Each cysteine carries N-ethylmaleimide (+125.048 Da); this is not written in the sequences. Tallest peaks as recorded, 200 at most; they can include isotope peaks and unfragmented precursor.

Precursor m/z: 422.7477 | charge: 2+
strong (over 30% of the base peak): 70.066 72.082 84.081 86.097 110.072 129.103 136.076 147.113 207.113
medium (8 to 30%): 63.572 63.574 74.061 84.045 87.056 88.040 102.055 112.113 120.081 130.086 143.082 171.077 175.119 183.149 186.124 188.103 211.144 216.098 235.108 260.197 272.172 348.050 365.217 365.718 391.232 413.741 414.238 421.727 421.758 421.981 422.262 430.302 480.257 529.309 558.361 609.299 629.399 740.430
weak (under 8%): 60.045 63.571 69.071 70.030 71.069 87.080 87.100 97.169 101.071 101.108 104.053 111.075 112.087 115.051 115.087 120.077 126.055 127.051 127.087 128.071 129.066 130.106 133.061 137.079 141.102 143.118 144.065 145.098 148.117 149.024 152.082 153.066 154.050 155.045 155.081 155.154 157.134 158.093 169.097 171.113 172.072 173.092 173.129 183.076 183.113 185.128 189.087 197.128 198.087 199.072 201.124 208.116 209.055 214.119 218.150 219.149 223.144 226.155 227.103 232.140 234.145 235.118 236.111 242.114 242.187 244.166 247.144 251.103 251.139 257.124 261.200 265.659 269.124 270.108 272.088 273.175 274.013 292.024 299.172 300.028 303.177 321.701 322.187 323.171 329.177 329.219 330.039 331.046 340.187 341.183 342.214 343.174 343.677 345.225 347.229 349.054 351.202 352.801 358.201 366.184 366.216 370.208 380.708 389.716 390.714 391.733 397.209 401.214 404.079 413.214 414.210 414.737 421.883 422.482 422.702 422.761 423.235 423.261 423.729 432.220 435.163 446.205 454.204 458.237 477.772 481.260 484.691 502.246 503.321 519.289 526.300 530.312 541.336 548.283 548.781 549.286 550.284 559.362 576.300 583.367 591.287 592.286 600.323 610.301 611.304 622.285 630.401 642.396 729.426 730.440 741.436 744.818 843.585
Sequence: NTAQGILK
Confidence in the match: firm, 99%
Theoretical neutral mass: 843.4814 Da
Share of listed intensity explained: 34%
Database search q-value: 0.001
Protein: Without children, isoform B (woc, A8JRE3)
Protein's organism: Drosophila melanogaster
Observed mass: 843.481 Da
Residues the ladder does not order: G5-I6
Matched peaks:
mz,ion
86.097,imm L/I
129.103,y1-H2O
147.113,y1
84.081,imm K-NH3
188.103,a2
260.197,y2
87.056,a1
629.399,y6
130.086,y1-NH3
216.098,b2
84.045,imm Q-NH3
413.741,prec-H2O++
74.061,imm T
558.361,y5
430.302,y4
414.238,prec-NH3++
541.336,y5-NH3
630.401,y6 isotope
414.737,prec-NH3++ isotope
87.100,imm L/I isotope
101.071,imm Q
242.187,y2-H2O
261.200,y2 isotope
370.208,internal AQGI
730.440,y7
198.087,b2-H2O
130.106,y1-H2O isotope
101.108,imm K
559.362,y5 isotope
257.124,internal AQG
199.072,b2-NH3
269.124,b3-H2O
148.117,y1 isotope
270.108,b3-NH3
454.204,b5-H2O
299.172,internal QGI

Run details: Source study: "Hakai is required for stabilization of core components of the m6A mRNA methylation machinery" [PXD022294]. The sample derives from Drosophila melanogaster. Recorded for this sample: strain: S2R+; material: cells; genotype: control knockdown (lacZ dsRNA). Proteins were digested with trypsin. Instrument and fragmentation method: Q Exactive Plus, HCD.